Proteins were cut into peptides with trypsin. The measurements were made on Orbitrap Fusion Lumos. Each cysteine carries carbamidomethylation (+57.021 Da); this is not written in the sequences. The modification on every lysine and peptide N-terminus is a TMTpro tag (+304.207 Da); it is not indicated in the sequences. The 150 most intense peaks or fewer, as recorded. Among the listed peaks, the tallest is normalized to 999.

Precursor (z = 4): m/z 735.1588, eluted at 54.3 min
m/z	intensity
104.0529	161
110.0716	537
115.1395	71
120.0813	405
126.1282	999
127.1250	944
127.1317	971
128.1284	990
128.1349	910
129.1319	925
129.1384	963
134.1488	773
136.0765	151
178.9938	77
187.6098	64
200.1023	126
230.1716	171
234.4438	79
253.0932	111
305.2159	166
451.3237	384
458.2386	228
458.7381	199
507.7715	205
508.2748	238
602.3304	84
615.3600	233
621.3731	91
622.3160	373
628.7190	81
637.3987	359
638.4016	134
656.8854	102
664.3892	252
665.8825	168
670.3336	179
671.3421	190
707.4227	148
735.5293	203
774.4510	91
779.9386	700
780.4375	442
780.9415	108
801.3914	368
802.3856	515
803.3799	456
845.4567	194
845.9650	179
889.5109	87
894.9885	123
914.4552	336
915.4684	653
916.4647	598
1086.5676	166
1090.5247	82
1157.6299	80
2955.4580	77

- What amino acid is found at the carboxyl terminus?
  K = lysine.

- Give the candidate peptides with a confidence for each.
  KYDVDTLDMVFLDHWK
Probability correct: 0.99
Alternatives: none found

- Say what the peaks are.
  - 104.0529: M immonium
- 110.0716: H immonium
- 120.0813: F immonium
- 126.1282: reporter
- 127.1250: reporter
- 127.1317: reporter
- 128.1284: reporter
- 128.1349: reporter
- 129.1319: reporter
- 129.1384: reporter
- 134.1488: reporter
- 136.0765: Y immonium
- 253.0932: internal-DH
- 305.2159: intact tag
- 451.3237: y1
- 615.3600: b5^2
- 637.3987: y2
- 638.4016: y2 iso1
- 656.8854: b6-H2O^2
- 665.8825: b6^2
- 774.4510: y3
- 779.9386: b8^2
- 780.4375: b8^2 iso1
- 780.9415: b8^2 iso2
- 845.4567: b9^2
- 845.9650: b9^2 iso1
- 894.9885: b10^2